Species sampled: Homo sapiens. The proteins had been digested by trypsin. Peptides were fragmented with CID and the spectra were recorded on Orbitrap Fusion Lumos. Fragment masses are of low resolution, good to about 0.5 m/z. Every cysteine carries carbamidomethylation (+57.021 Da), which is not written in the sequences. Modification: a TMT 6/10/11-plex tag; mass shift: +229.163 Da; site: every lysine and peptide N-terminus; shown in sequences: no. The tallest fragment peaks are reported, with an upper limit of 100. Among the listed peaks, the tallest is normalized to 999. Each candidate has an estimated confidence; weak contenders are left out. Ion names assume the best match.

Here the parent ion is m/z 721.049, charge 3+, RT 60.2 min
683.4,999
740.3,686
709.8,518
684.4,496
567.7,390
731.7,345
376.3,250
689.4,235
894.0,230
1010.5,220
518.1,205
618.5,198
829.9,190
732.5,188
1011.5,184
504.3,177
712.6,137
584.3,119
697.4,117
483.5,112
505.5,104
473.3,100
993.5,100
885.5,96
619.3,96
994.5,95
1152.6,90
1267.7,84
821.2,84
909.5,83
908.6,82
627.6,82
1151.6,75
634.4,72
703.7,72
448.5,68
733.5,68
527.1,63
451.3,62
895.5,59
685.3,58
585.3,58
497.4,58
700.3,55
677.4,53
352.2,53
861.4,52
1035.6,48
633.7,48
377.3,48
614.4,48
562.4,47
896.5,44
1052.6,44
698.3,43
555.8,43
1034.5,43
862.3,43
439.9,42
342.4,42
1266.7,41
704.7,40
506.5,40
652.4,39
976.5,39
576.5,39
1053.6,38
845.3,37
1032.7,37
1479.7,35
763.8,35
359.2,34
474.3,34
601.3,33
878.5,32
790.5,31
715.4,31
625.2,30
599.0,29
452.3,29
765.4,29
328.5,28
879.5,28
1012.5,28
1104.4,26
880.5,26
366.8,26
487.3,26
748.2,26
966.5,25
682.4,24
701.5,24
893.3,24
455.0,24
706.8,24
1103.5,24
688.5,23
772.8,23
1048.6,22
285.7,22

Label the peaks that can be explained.
m/z 359.2: b1
m/z 376.3: y1
m/z 377.3: y1 isotope
m/z 473.3: b2
m/z 483.5: b7(2+)
m/z 504.3: y2
m/z 518.1: b8-18(2+)
m/z 567.7: b9-18(2+)
m/z 618.5: y3
m/z 619.3: y3 isotope
m/z 627.6: y9(2+)
m/z 683.4: b4
m/z 684.4: b4 isotope
m/z 732.5: y4
m/z 733.5: y4 isotope
m/z 740.3: y11(2+)
m/z 829.9: b13(2+)
m/z 878.5: y5-17
m/z 895.5: y5
m/z 908.6: b6
m/z 993.5: y6-17
m/z 1010.5: y6
m/z 1034.5: b8-18
m/z 1035.6: b8-17
m/z 1052.6: b8
m/z 1151.6: b9
m/z 1266.7: b10

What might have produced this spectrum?
ENPLPQGSVDYNNQK, 99%

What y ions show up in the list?
y1, y2, y3, y4, y5, y6, y9 and y11.

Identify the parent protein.
Tudor domain-containing protein 3 (TDRD3, Q9H7E2), residues 425 to 439.

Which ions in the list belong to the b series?
b1, b2, b4, b6, b7, b8, b9, b10 and b13.

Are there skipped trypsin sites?
No, none.